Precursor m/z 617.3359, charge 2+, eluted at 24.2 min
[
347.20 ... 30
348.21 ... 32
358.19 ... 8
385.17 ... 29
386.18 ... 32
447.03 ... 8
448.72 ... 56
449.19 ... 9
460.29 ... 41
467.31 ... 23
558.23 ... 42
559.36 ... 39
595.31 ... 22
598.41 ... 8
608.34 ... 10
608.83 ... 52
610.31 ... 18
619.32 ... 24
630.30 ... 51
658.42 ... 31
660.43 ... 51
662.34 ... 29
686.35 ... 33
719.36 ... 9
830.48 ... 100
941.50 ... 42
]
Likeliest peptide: QFQGDVVLTAR
Reliability: firm, 99%
Modified residues: none
Elemental formula: C54H88N16O17
Precursor error: +4.8 ppm
Taxon: Ovis aries
Precursor neutral mass: 1232.657 Da
Fragment matches: y3 347.20, y4 460.29, y5 559.36, y6 658.42, y8 830.48, y9-NH3 941.50, b3-H2O 386.18, b5-H2O 558.23, parent-H2O²⁺ 608.34

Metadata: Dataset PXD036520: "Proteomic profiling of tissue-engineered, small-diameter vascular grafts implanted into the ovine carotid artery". This one is from Ovis aries. Digestion: trypsin. MS/MS acquired on timsTOF Pro.